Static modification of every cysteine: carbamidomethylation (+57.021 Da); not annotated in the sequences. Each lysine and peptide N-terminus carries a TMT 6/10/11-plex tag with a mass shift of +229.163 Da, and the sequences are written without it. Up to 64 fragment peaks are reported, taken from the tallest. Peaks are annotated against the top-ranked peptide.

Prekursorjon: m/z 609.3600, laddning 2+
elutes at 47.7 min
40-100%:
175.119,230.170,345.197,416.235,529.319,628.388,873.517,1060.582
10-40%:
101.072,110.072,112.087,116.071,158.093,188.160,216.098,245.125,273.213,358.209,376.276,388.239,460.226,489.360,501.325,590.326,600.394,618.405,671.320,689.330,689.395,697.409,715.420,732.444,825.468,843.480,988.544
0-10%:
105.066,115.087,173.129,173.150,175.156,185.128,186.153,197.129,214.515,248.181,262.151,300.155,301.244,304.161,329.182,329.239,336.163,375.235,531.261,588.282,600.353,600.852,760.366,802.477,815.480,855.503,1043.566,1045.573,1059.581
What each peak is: 175.119 (y1), 262.151 (y2), 375.235 (y3), 590.326 (y5), 689.395 (y6), 802.477 (y7), 873.517 (y8), 345.197 (b1), 416.235 (b2), 529.319 (b3), 628.388 (b4), 715.420 (b5), 843.480 (b6), 158.093 (y1-NH3), 245.125 (y2-NH3), 358.209 (y3-NH3), 855.503 (y8-H2O), 697.409 (b5-H2O), 825.468 (b6-H2O), 388.239 (a2), 501.325 (a3), 600.394 (a4), 815.480 (a6), 600.353 (precursor-H2O++), 185.128 (internal AL), 216.098 (internal SQ), 329.182 (internal SQL), 101.072 (Q immonium), 112.087 (R-NH3 immonium), 230.170 (whole tag)
Leading candidate: DALVSQLSR (confidence 99%)
Share of listed intensity explained: 68%; Backbone bonds with an ion: 8 of 8; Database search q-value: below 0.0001; Protein match: Myosin-8 (Myh8, P13542); Protein positions: 1298-1306; Taxon: Mus musculus

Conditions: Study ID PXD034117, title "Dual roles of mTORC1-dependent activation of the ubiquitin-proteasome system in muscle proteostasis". Species sampled: Mus musculus. Sample conditions: material: skeletal muscle. Digested with trypsin. Acquisition instrument: Q Exactive HF.